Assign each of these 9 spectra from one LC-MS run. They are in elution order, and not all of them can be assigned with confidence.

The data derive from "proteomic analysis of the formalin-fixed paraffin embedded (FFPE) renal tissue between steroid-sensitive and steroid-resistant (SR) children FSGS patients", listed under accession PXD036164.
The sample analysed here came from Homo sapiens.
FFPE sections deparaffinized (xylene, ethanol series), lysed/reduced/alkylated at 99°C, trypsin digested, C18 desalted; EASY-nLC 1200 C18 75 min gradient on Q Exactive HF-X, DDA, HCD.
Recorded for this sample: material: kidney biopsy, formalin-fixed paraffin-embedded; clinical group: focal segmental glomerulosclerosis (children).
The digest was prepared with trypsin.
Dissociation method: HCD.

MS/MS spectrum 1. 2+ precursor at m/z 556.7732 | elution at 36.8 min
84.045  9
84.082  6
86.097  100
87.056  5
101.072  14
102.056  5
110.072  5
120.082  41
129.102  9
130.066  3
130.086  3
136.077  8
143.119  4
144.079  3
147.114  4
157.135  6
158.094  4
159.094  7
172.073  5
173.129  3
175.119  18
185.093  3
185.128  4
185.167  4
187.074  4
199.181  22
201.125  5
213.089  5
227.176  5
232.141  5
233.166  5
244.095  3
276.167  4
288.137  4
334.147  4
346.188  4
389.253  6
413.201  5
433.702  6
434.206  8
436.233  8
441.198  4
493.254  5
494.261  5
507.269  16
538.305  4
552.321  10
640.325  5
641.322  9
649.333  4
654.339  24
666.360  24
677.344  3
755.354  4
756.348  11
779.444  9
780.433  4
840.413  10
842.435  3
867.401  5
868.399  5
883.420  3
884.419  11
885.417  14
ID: [Carbamidomethyl]-GGTWFAGFGR [70%]; alternatively other [30%]
Fragment ions: 175.12 -> y1; 232.14 -> y2; 436.23 -> y4; 507.27 -> y5; 654.34 -> y6; 840.41 -> y7; 172.07 -> b2; 158.09 -> y1-NH3; 87.06 -> a1; 144.08 -> a2; 120.08 -> imm F; 159.09 -> imm W

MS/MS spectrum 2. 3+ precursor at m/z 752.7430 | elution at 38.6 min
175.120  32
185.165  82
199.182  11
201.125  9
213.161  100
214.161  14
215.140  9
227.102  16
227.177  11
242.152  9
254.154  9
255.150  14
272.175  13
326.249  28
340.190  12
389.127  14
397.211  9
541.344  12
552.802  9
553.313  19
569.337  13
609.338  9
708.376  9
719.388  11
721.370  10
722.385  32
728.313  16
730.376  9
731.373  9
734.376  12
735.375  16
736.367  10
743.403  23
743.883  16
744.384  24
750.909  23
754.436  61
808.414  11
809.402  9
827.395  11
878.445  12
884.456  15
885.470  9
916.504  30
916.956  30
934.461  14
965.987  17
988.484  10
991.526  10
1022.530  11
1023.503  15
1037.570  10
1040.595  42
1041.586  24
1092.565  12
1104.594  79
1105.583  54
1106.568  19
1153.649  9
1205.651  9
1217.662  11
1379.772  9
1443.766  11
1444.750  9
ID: VLIVSED[Carbamidomethyl]PELPYM[Oxidation]RPPLSK [25%]; alternatively VLIVSED[Carbamidomethyl]PELP[Oxidation]YMRPPLSK [5%]; alternatively other [70%]
Fragment ions (top candidate): 541.34 -> y5; 1104.59 -> y9; 552.80 -> y9^2; 1217.66 -> y10; 609.34 -> y10^2; 1443.77 -> y12; 722.39 -> y12^2; 808.41 -> y13^2; 965.99 -> y16^2; 1022.53 -> y17^2; 213.16 -> b2; 326.25 -> b3; 1040.60 -> y9-CH4SO; 1379.77 -> y12-CH4SO; 185.17 -> a2; 340.19 -> internal-PEL

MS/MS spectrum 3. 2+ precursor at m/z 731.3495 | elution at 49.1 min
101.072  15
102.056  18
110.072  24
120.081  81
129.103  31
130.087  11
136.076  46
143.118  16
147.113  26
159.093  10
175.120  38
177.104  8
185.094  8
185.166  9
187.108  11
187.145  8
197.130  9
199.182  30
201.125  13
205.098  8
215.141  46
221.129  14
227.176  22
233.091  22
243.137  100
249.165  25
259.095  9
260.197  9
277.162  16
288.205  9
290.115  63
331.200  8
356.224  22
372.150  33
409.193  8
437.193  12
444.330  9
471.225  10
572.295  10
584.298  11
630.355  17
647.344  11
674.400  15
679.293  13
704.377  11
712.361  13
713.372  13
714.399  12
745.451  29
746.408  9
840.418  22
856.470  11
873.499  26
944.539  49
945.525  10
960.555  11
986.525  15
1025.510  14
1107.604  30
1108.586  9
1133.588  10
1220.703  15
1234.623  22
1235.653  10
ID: [Formyl]-GFGFGQGAGALVHSE [85%]; alternatively other [15%]
Mass error: +10.9 ppm | Cleavages seen: 9 of 14 | Protein's organism: Homo sapiens
Fragment ions: 372.15 -> y3; 471.23 -> y4; 584.30 -> y5; 712.36 -> y7; 840.42 -> y9; 1025.51 -> y11; 233.09 -> b2; 290.12 -> b3; 679.29 -> b7; 205.10 -> a2; 101.07 -> imm Q; 102.06 -> imm E; 110.07 -> imm H; 120.08 -> imm F

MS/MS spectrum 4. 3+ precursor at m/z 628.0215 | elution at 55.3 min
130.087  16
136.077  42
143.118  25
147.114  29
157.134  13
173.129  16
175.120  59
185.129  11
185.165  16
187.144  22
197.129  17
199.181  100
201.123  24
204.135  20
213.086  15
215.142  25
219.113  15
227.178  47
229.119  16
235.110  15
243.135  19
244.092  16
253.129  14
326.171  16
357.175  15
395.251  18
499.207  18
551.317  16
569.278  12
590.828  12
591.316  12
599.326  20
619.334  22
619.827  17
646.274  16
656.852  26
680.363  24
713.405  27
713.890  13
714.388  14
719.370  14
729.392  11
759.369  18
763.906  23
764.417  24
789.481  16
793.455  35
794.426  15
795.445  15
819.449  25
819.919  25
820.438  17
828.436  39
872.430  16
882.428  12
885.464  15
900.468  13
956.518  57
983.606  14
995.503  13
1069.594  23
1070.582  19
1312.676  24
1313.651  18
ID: LLETIDQLYLEYAK[Methyl]R [65%]; alternatively LLETIDQLYLE[Methyl]YAKR [20%]; alternatively other [15%]
Protein's organism: Homo sapiens
Fragment ions (top candidate): 175.12 -> y1; 680.36 -> y5; 793.46 -> y6; 956.52 -> y7; 1069.59 -> y8; 599.33 -> y9^2; 1312.68 -> y10; 656.85 -> y10^2; 763.91 -> y12^2; 828.44 -> y13^2; 227.18 -> b2; 590.83 -> y9-NH3^2; 819.92 -> y13-NH3^2; 199.18 -> a2; 357.18 -> internal-IDQ; 136.08 -> imm Y

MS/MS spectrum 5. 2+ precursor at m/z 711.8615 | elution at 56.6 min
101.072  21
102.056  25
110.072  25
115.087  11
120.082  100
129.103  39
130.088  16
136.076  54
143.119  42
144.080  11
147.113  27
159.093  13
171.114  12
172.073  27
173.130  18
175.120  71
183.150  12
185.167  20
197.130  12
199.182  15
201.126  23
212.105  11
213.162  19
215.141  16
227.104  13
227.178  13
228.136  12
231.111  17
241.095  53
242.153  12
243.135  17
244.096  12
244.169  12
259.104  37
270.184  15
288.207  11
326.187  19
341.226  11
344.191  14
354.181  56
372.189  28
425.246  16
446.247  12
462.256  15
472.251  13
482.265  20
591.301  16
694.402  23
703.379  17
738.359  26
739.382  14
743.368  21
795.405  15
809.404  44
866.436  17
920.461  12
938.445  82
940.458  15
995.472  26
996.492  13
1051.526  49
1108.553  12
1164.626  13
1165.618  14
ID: [Carbamidomethyl]-GGSLIEAFETWR [70%]; alternatively other [30%]
Fragment ions: 175.12 -> y1; 462.26 -> y3; 591.30 -> y4; 738.36 -> y5; 809.40 -> y6; 938.45 -> y7; 1051.53 -> y8; 1164.63 -> y9; 172.07 -> b2; 259.10 -> b3; 372.19 -> b4; 241.10 -> b3-H2O; 354.18 -> b4-H2O; 144.08 -> a2; 231.11 -> a3; 173.13 -> internal-SL-CO; 199.18 -> internal-LI-CO; 201.13 -> internal-SL; 215.14 -> internal-IE-CO; 227.18 -> internal-LI; 243.14 -> internal-IE; 102.06 -> imm E; 120.08 -> imm F; 159.09 -> imm W

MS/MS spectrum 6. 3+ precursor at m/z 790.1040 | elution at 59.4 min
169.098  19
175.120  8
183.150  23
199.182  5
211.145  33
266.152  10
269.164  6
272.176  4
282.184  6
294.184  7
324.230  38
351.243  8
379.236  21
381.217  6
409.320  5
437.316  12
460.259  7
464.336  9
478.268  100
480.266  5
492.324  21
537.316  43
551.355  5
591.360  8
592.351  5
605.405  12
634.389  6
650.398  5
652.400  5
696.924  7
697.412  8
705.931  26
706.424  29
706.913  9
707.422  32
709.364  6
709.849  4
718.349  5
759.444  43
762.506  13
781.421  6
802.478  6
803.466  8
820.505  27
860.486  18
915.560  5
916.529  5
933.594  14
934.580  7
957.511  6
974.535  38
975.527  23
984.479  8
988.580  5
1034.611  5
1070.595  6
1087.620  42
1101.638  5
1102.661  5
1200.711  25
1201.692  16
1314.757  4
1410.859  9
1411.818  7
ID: unknown

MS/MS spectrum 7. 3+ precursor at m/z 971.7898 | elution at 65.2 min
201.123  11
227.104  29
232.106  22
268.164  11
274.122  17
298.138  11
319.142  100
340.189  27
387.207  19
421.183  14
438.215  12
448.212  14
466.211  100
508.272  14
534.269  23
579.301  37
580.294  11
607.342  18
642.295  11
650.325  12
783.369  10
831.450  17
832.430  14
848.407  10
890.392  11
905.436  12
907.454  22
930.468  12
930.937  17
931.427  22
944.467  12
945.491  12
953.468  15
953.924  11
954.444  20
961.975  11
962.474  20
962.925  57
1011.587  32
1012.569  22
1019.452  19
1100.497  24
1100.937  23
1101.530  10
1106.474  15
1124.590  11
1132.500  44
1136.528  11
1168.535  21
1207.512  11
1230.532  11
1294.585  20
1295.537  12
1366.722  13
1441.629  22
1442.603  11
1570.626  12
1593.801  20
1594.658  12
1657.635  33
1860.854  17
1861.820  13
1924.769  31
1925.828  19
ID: [Carbamidomethyl]-FNFLAPELPAVSEFSTSETM[Oxidation]GHSADR [75%]; alternatively other [25%]
Fragment ions: 448.21 -> y4; 642.30 -> y6; 890.39 -> y8; 1106.47 -> y10; 1207.51 -> y11; 1441.63 -> y13; 1570.63 -> y14; 962.93 -> y18^2; 1019.45 -> y19^2; 1132.50 -> y21^2; 319.14 -> b2; 466.21 -> b3; 579.30 -> b4; 650.33 -> b5; 1230.53 -> y12-CH4SO; 1860.85 -> y18-CH4SO; 953.92 -> y18-H2O^2; 438.22 -> a3; 268.16 -> internal-PAV; 340.19 -> internal-PEL

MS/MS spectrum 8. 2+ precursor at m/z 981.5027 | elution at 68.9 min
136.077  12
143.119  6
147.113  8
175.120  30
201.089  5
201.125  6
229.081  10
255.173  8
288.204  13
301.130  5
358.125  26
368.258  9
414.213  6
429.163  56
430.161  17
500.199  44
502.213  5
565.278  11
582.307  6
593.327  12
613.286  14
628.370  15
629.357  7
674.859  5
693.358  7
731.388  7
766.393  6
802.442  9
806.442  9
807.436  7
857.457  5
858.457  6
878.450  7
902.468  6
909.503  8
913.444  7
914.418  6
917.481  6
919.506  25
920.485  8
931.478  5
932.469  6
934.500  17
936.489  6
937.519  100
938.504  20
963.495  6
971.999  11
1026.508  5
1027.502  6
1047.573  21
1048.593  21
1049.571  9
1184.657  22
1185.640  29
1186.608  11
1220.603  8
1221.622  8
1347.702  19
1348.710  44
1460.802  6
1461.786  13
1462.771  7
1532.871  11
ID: EAEAAVYHRQLFEELR at M+1 [70%]; alternatively other [30%]
Fragment ions: 175.12 -> y1; 288.20 -> y2; 693.36 -> y5; 806.44 -> y6; 934.50 -> y7; 201.09 -> b2; 1027.50 -> b9; 917.48 -> y7-NH3; 807.44 -> y13-H2O^2; 972.00 -> precursor-H2O^2; 136.08 -> imm Y

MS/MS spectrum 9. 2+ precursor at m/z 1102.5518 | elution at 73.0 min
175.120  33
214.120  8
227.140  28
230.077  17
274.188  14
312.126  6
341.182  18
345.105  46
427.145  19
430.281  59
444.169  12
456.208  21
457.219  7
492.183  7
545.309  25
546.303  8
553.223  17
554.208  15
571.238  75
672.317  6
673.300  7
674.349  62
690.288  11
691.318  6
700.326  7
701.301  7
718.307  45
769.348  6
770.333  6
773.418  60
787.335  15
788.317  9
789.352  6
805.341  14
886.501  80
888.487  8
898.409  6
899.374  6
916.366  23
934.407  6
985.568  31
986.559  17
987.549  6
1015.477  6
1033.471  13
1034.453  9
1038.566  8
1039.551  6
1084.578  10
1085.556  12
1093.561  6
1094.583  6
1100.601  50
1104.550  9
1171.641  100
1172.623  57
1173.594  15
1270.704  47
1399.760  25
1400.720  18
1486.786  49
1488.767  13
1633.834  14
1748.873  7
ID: [Formyl]-VVNDDFSEVADVLVEDGVVR [80%]; alternatively other [20%]
Fragment ions: 175.12 -> y1; 274.19 -> y2; 430.28 -> y4; 545.31 -> y5; 674.35 -> y6; 773.42 -> y7; 886.50 -> y8; 985.57 -> y9; 1100.60 -> y10; 1171.64 -> y11; 1270.70 -> y12; 1399.76 -> y13; 1486.79 -> y14; 1633.83 -> y15; 1748.87 -> y16; 227.14 -> b2; 341.18 -> b3; 456.21 -> b4; 571.24 -> b5; 718.31 -> b6; 805.34 -> b7; 553.22 -> b5-H2O; 554.21 -> b5-NH3; 787.34 -> b7-H2O; 788.32 -> b7-NH3; 916.37 -> b8-H2O; 214.12 -> internal-VN; 230.08 -> internal-ND; 345.11 -> internal-NDD